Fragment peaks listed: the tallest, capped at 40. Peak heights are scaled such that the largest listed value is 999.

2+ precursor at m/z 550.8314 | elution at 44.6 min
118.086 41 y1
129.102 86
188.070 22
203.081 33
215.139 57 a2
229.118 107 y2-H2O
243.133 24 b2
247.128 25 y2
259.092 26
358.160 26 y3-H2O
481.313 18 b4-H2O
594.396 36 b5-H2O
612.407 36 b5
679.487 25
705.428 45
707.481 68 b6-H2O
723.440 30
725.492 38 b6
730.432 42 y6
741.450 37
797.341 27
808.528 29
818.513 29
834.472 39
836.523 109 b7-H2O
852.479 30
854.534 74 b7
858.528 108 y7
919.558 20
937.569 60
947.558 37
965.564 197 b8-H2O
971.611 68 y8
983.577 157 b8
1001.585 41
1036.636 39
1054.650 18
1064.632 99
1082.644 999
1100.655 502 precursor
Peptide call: ELKKLIEEV, 0.80 / EIKKLLEEV, 0.20
Measured neutral mass: 1099.648 Da

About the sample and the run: The sample was obtained from Homo sapiens. The sample: strain: C8166; material: T cell line cells; treatment: uninfected; extract: HLA class I-bound peptides (W6/32 immunoprecipitation). The peptides went into the measurement without being digested by a protease. Instrument for these spectra: Orbitrap Fusion Lumos.